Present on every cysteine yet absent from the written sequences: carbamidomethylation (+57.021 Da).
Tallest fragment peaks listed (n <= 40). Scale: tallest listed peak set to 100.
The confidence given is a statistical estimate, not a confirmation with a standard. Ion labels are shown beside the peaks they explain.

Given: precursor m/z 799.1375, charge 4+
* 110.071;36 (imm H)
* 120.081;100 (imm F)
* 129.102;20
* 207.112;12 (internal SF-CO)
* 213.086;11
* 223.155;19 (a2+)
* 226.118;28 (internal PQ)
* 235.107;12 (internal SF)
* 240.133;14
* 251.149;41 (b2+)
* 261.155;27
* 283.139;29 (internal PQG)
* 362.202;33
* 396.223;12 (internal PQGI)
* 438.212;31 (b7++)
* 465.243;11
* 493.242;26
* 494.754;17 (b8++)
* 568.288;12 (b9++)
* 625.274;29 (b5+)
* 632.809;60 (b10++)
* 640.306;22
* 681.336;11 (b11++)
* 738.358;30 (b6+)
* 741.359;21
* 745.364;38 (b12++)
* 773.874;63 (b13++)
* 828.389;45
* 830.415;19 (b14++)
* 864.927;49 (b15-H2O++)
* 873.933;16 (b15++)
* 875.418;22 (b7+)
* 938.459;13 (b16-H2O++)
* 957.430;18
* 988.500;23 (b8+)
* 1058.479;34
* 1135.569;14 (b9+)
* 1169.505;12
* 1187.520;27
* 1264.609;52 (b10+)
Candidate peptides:
1. HLQMDIHIFEPQGISFLETESTFMTNQ: 90%
Mods: none | Intensity explained: 71% | Cleavages seen: 12 of 26 | Neutral mass: 3192.521 Da | Stretches of unproven order: H1-L2, Q3-D5, F16-Q27

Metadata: Organism of origin: Homo sapiens. The sample: strain: HEK293; material: cells; extract: total proteome; method: SILAC labelling; fraction: 05. The experiment used HCD for fragmentation.